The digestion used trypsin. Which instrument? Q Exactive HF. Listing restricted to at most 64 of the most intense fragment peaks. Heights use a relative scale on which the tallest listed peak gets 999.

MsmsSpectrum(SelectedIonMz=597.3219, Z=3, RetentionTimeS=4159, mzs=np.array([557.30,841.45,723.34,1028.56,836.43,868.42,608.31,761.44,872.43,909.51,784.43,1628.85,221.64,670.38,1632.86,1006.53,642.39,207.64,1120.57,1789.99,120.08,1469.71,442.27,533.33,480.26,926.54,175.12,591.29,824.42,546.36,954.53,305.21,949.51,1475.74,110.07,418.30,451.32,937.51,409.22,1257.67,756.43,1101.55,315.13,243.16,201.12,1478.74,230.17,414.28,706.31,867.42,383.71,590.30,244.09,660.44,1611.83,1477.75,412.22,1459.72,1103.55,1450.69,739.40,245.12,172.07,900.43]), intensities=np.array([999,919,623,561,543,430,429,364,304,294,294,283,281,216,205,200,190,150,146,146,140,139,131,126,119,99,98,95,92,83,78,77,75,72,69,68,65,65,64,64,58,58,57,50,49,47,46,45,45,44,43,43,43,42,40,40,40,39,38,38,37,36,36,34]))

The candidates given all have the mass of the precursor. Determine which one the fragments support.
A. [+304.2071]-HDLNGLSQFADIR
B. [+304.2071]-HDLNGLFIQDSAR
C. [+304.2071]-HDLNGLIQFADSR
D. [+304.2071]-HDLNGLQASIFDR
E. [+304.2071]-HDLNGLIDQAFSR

[+304.2071]-HDLNGLIDQAFSR, labeled E.

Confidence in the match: 99%
Peak assignments:
- imm. H, 110.07
- imm. F, 120.08
- int. NG, 172.07
- y1, 175.12
- b1^2, 221.64
- int. DQ, 244.09
- y2-NH3, 245.12
- intact tag, 305.21
- int. DQA, 315.13
- b4-H2O^2, 383.71
- y3, 409.22
- b5-H2O^2, 412.22
- a1, 414.28
- b1, 442.27
- y4, 480.26
- b2, 557.30
- y5-H2O, 590.30
- y5-NH3, 591.29
- y5, 608.31
- a3, 642.39
- b3, 670.38
- y6-NH3, 706.31
- y6, 723.34
- a4, 756.43
- b4, 784.43
- b5-NH3, 824.42
- y7, 836.43
- b5, 841.45
- a6, 926.54
- b6-NH3, 937.51
- y8, 949.51
- b6, 954.53
- y9, 1006.53
- y10-NH3, 1103.55
- y10, 1120.57